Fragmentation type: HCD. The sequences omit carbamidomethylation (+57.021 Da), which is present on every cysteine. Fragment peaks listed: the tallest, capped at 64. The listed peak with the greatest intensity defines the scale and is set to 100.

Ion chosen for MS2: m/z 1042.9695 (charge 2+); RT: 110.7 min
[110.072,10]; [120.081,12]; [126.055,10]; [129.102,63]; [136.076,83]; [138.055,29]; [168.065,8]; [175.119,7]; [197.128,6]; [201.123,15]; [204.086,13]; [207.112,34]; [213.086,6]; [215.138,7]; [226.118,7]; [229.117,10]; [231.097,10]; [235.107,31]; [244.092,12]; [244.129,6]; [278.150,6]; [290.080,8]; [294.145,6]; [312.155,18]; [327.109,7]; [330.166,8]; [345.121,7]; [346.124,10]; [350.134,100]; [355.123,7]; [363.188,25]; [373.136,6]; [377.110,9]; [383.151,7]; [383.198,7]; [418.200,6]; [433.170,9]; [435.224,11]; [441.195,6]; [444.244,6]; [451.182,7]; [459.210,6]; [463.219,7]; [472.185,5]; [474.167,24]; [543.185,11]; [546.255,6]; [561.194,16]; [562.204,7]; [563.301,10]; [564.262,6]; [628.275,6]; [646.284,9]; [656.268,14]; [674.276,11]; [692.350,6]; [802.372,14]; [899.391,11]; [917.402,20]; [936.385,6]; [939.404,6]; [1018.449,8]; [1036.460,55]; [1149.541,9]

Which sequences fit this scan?
* YADLTEDQLPSCESLKDT 0.99

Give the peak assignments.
{"350.134": "b3", "136.076": "immonium Y", "1036.460": "y9", "207.112": "a2", "235.107": "b2", "363.188": "y3", "474.167": "PSCE internal", "917.402": "b16-NH3²⁺", "312.155": "DLT-H2O internal", "561.194": "PSCES internal", "201.123": "SL internal", "244.092": "DQ internal", "435.224": "a4", "674.276": "PSCESL internal", "231.097": "TE internal", "346.124": "TED internal", "563.301": "y5", "229.117": "DL internal", "377.110": "SCE internal", "1149.541": "y10", "330.166": "DLT internal", "1018.449": "y9-H2O", "290.080": "CE internal", "355.123": "EDQ-H2O internal", "463.219": "b4", "215.138": "LT internal", "327.109": "PSC-H2O internal", "345.121": "PSC internal", "546.255": "b5-H2O", "213.086": "TE-H2O internal", "373.136": "EDQ internal", "564.262": "b5", "444.244": "SLKD internal", "459.210": "DLTE internal", "692.350": "y6", "197.128": "LT-H2O internal", "936.385": "b8", "244.129": "KD internal", "939.404": "y8"}

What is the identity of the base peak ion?
Peak at m/z 350.134, assigned b3: the first 3 residues (YAD), charge 1+.